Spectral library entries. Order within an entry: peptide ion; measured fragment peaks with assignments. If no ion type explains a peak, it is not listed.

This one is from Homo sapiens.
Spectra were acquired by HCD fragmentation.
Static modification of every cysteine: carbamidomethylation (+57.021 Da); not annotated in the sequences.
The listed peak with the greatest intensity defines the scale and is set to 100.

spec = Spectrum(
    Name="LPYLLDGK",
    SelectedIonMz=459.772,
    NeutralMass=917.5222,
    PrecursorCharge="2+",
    masses=np.array([805.457, 787.450, 715.412, 708.402, 690.389, 602.327, 545.337, 527.326, 487.301, 432.252, 414.239, 403.232, 394.225, 374.212, 342.206, 319.165, 301.154, 277.159, 261.127, 249.163, 233.132, 227.180, 211.147, 204.137, 199.183, 187.111, 186.126, 183.152, 147.115, 136.078, 130.089, 129.104]),
    heights=np.array([49, 2, 5, 83, 3, 25, 58, 3, 8, 31, 4, 100, 1, 28, 2, 26, 4, 8, 31, 8, 38, 2, 15, 65, 1, 2, 8, 21, 7, 14, 5, 19]),
    label=["y7+", "y7-H2O+", "b6+", "y6+", "y6-H2O+", "internal-PYLLD", "y5+", "y5-H2O+", "b4+", "y4+", "y4-H2O+", "y7++", "y7-H2O++", "b3+", "internal-LLD", "y3+", "y3-H2O+", "internal-YL", "internal-PY", "internal-YL-CO", "internal-PY-CO", "internal-LL", "b2+", "y2+", "internal-LL-CO", "y2-NH3+", "y2-H2O+", "a2+", "y1+", "Y immonium", "y1-NH3+", "y1-H2O+"]
)
How sure: 99%